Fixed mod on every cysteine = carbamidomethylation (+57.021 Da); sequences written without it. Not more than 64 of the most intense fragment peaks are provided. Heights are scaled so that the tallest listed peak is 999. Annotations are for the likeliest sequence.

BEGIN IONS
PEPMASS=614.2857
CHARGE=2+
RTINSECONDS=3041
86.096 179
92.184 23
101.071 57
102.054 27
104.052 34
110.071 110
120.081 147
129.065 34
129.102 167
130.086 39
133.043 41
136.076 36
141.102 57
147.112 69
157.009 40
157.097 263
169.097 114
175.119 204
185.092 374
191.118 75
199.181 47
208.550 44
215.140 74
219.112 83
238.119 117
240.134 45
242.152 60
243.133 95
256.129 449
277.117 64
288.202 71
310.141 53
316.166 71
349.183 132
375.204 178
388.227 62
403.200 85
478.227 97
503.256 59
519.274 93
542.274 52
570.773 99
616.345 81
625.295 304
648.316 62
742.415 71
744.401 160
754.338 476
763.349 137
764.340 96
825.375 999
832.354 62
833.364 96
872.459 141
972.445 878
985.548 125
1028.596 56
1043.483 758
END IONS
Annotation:
ion	m/z
y1+	175.119
y3+	349.183
y4+	478.227
y5+	625.295
y6+	754.338
y7+	825.375
y8+	972.445
y9+	1043.483
y10++	570.773
b2+	185.092
b3+	256.129
b4+	403.200
b3-H2O+	238.119
a2+	157.097
a4+	375.204
internal-PA-CO	141.102
internal-PA	169.097
internal-AF-CO	191.118
internal-AF	219.112
internal-EF	277.117
internal-PAF	316.166
imm E	102.054
imm F	120.081
Sequence: SPAFAEFESSR
Probability correct: 0.99
Also possible: none in contention
PTMs: none; Intensity explained: 69%; Protein: RNA recognition motif-containing protein (TGME49_218600, S8G8S2); Protein positions: 402-412; Stretches of unproven order: none

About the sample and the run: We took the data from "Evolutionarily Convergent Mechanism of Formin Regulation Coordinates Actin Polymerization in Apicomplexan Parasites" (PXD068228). This one is from Toxoplasma gondii ME49. Conditions of this sample: strain: ME49; extract: in-gel tryptic digest. Digest: trypsin. Data acquired on Orbitrap Eclipse.